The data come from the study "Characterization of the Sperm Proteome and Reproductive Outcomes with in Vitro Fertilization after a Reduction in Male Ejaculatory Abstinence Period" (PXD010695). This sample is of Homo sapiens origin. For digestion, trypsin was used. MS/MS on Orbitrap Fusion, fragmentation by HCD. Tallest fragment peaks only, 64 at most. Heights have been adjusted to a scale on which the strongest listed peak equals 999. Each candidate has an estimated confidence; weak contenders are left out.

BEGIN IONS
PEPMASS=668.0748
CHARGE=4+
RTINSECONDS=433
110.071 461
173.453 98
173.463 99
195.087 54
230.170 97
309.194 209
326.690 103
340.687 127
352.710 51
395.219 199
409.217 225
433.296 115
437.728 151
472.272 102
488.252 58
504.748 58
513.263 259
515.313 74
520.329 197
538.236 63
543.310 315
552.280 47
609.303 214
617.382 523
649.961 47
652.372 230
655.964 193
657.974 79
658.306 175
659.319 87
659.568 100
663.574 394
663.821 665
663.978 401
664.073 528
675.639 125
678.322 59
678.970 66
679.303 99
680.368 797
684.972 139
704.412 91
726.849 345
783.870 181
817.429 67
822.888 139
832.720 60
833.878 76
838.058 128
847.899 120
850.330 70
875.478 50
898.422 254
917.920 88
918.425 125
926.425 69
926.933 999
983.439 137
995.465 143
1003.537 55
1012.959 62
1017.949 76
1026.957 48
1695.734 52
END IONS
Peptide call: (tmt)-GGQAHHGTQNPSQDQGNSPSGK(tmt) plus a sodium ion in place of a proton (+21.982 Da), site not determined
How sure: 90%
Alternatives: none
Protein match: Semenogelin-2 (SEMG2, Q02383)
Species: Homo sapiens
Measured neutral mass: 2668.270 Da
Ions assigned:
H immonium: 110.071
internal HG: 195.087
cleaved tag: 230.170
y(4)²⁺: 309.194
b(5)²⁺: 340.687
y(5)²⁺: 352.710
b(6)²⁺: 409.217
y(2): 433.296
b(7)²⁺: 437.728
b(3): 472.272
b(8)²⁺: 488.252
a(4): 515.313
y(3): 520.329
b(4): 543.310
b(9)²⁺: 552.280
b(10)²⁺: 609.303
y(4): 617.382
a(5): 652.372
b(17)³⁺: 655.964
precursor-H2O⁴⁺: 663.574
precursor-NH3⁴⁺: 663.821
y(17)³⁺: 663.978
precursor-NH3⁴⁺ M+1: 664.073
y(11)²⁺: 678.322
b(5): 680.368
b(18)³⁺: 684.972
y(5): 704.412
y(12)²⁺: 726.849
y(13)²⁺: 783.870
b(6): 817.429
b(14)²⁺: 833.878
y(14)²⁺: 847.899
y(7): 875.478
y(15)²⁺: 898.422
y(16)-NH3²⁺: 918.425
b(16)²⁺: 926.425
y(16)²⁺: 926.933
b(17)²⁺: 983.439
y(17)²⁺: 995.465
y(8): 1003.537
b(18)-H2O²⁺: 1017.949
b(18)²⁺: 1026.957